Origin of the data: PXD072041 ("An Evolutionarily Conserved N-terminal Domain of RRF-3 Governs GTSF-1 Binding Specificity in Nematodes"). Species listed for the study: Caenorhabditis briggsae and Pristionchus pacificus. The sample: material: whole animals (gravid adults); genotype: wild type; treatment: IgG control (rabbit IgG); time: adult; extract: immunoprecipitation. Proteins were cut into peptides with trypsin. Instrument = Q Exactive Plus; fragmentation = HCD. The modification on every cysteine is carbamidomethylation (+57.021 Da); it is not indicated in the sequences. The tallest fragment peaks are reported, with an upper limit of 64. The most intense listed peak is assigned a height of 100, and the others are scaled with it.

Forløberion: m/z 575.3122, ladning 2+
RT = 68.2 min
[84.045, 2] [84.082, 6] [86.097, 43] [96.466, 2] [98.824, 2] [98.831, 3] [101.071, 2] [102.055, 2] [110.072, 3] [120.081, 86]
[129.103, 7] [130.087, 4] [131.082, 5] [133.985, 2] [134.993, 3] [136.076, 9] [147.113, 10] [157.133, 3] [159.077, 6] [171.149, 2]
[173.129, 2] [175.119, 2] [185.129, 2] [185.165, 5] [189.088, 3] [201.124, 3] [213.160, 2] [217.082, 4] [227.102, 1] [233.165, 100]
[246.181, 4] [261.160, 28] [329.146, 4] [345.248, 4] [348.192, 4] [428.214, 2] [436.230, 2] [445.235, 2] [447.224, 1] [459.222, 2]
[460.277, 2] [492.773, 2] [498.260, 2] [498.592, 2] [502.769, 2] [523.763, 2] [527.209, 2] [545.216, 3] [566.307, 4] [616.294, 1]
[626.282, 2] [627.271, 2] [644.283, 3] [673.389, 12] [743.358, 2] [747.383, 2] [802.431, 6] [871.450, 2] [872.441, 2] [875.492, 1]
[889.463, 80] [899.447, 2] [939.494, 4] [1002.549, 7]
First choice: FLSEVNDVVK
How sure: very strong
Other candidates: none
Theoretical neutral mass: 1148.6077 Da
Error: +1.8 ppm
Intensity explained: 84%
Bond coverage: 8 of 9
From protein: Very long-chain specific acyl-CoA dehydrogenase, mitochondrial (WBGene00097366, A0A2A6CW73)
Taxon: Pristionchus pacificus
Matched peaks:
- 84.05: immonium E-H2O
- 84.08: immonium K-NH3
- 86.10: immonium L/I
- 102.06: immonium E
- 120.08: immonium F
- 129.10: y(1)-H2O
- 130.09: y(1)-NH3
- 147.11: y(1)
- 173.13: LS-CO internal
- 189.09: SE-CO internal
- 201.12: LS internal
- 217.08: SE internal
- 233.17: a(2)
- 246.18: y(2)
- 261.16: b(2)
- 329.15: VND internal
- 345.25: y(3)
- 348.19: b(3)
- 428.21: VNDV internal
- 436.23: y(8)-H2O++
- 445.24: y(8)++
- 459.22: b(4)-H2O
- 460.28: y(4)
- 492.77: y(9)-H2O++
- 566.31: parent-H2O++
- 673.39: y(6)
- 802.43: y(7)
- 871.45: y(8)-H2O
- 872.44: y(8)-NH3
- 889.46: y(8)
- 1002.55: y(9)